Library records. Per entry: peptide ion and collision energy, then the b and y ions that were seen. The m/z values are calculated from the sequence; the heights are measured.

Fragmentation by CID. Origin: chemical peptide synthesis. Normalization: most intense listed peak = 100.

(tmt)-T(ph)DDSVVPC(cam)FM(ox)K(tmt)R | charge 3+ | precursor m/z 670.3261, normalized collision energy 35
411.184 12 b1
413.744 4 y4++
493.759 4 y5++
526.211 42 b2
532.377 9 y2
542.286 60 y6++
591.820 25 y7++
641.238 82 b3
679.412 2 y3
684.870 100 y9++
728.270 5 b4
742.384 80 y10++
799.897 62 y11++
826.481 5 y4
827.339 9 b5
917.930 16 b11++
926.407 59 b6
986.511 1 y5
1023.460 1 b7
1083.564 12 y6
1182.632 15 y7
1183.490 16 b8

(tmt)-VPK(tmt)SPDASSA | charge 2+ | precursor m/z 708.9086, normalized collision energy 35
329.239 23 b1
541.834 100 b6++
544.793 5 y9++
547.236 3 y6
577.353 7 b7++
620.869 15 b8++
634.268 2 y7
664.385 13 b9++
783.549 2 b3
870.581 2 b4
1088.578 60 y9

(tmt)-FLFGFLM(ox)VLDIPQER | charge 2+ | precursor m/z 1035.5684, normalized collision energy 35
377.239 23 b1
432.220 3 y3
490.323 33 b2
529.273 33 y4
637.391 27 b3
642.357 100 y5
694.413 13 b4
717.376 7 y12++
757.384 37 y6
841.481 17 b5
847.453 20 y14++
870.468 30 y7
954.565 17 b6
969.536 17 y8
1101.600 3 b7
1116.572 3 y9
1200.669 7 b8
1229.656 3 y10
1313.753 10 b9
1428.780 47 b10
1433.746 7 y12
1541.864 20 b11
1580.814 10 y13
1693.898 3 y14

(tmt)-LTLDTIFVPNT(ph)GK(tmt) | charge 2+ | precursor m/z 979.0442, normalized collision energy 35
343.254 4 b1
376.276 6 y1
433.297 31 y2
444.302 4 b2
557.386 4 b3
614.311 3 y3
672.413 40 b4
700.855 4 y10++
728.354 21 y4
757.397 2 y11++
773.461 13 b5
825.407 47 y5
886.545 29 b6
924.475 11 y6
1033.613 39 b7
1071.544 11 y7
1132.682 100 b8
1184.628 3 y8
1229.734 2 b9
1285.675 11 y9
1343.777 6 b10
1400.702 2 y10
1513.786 1 y11
1614.834 2 y12

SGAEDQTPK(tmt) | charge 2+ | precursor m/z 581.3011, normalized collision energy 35
216.098 2 b3
345.140 4 b4
376.276 5 y1
460.167 10 b5
473.328 100 y2
509.274 2 y7++
537.785 1 y8++
574.376 25 y3
588.226 1 b6
689.274 37 b7
702.435 8 y4
817.462 10 y5
946.504 1 y6

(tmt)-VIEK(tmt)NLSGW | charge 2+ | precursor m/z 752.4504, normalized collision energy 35
262.119 1 y2
329.239 26 b1
442.323 12 b2
464.815 10 b4++
521.837 31 b5++
571.365 24 b3
578.379 42 b6++
588.335 3 y8++
621.895 100 b7++
650.405 92 b8++
928.623 4 b4
933.536 26 y6
1042.666 4 b5
1062.578 19 y7
1155.750 2 b6
1175.662 35 y8
1242.782 1 b7

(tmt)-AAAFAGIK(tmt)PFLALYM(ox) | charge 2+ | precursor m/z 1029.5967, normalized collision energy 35
329.117 2 y2
372.244 4 b2
442.201 2 y3
443.282 7 b3
513.238 1 y4
590.350 7 b4
594.879 11 b8++
661.387 9 b5
716.939 9 b10++
718.409 8 b6
773.390 29 y6
808.460 38 y12++
831.493 11 b7
865.542 100 b13++
870.443 9 y7
947.074 73 b14++
1188.750 26 b8
1227.701 6 y8
1397.806 5 y10
1432.872 2 b10
1468.844 4 y11
1545.956 3 b11
1615.912 2 y12
1616.993 4 b12
1730.077 2 b13